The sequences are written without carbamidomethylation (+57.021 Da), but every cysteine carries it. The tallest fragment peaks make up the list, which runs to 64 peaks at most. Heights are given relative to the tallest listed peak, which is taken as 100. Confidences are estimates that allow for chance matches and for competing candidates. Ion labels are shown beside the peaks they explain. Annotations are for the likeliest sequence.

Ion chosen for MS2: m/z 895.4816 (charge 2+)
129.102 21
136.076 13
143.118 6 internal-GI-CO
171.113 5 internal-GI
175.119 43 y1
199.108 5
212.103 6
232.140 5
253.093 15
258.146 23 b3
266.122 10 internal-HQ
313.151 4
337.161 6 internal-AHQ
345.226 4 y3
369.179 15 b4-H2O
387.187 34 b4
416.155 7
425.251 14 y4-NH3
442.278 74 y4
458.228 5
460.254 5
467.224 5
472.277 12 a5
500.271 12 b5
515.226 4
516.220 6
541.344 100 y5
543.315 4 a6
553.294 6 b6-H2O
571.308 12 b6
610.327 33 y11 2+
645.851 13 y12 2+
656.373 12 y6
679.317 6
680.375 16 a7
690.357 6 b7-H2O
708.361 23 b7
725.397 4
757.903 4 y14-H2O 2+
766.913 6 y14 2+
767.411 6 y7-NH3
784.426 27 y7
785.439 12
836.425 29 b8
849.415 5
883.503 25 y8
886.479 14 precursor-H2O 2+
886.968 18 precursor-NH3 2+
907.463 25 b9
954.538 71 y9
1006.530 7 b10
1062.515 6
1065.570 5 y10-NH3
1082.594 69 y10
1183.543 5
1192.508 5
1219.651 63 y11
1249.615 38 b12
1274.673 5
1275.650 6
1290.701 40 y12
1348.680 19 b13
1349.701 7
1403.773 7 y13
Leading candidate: SGIELAHQAVQDVPGLR (high, 99%)
Mods: none | Elemental formula: C77H128N24O25 | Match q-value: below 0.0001 | Protein: histidine kinase (MXAN_3879, Q1D5L4) | Residues: 803-819 | Species: Myxococcus xanthus | Neutral mass: 1788.949 Da | Stretches of unproven order: S1-I3, G15-L16

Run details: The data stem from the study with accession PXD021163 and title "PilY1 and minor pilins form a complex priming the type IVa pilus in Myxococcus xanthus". The sample was taken from Myxococcus xanthus DK 1622. The sample: strain: DK1622 derivative. Digested with trypsin. The measurements were made on Q Exactive.